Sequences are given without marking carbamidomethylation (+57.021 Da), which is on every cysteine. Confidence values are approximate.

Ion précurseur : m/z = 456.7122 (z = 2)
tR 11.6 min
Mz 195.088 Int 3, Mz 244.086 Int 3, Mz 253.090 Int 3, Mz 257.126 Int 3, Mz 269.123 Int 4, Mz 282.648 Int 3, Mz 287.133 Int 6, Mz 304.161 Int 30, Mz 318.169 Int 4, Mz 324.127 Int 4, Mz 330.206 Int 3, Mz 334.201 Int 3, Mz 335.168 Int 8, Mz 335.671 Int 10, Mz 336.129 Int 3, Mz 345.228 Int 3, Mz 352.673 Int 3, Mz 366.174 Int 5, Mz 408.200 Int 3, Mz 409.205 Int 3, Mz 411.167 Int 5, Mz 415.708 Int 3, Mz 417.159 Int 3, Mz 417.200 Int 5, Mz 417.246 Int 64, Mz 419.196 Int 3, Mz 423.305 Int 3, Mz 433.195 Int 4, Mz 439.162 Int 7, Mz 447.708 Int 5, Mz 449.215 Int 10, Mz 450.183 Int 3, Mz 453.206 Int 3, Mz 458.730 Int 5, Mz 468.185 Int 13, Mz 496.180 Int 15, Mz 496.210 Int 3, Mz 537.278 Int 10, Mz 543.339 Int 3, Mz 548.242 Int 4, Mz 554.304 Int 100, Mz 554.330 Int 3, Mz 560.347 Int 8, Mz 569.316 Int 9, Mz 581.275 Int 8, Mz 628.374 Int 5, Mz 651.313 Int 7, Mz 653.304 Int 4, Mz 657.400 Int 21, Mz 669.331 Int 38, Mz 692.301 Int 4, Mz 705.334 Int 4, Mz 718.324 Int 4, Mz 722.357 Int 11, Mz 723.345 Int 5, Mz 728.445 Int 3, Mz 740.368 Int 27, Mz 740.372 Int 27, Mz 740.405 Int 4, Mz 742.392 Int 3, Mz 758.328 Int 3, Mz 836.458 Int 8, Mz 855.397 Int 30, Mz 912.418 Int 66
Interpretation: GDADHIER, probability 99%
Elemental formula: C36H57N13O15
Precursor error: +0.2 ppm
Matched intensity: 64%
Species: Caulobacter vibrioides
Cleavage: one end was not made by the enzyme
Stretches of unproven order: E7-R8
Ion assignments:
- y2-NH3, 287.13
- y2, 304.16
- y5++, 335.17
- y3, 417.25
- y7-H2O++, 419.20
- parent-H2O++, 447.71
- a5, 468.19
- b5, 496.18
- y4-NH3, 537.28
- y4, 554.30
- y5-H2O, 651.31
- y5, 669.33
- y6-H2O, 722.36
- y6-NH3, 723.35
- y6, 740.37
- y7, 855.40
- parent, 912.42

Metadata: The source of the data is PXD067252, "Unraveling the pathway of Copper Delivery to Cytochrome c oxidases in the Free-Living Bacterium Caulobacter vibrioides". Organism(s): Caulobacter vibrioides NA1000. Conditions of this sample: strain: NA1000; material: whole cells. Protease used: trypsin. Acquired on timsTOF Pro.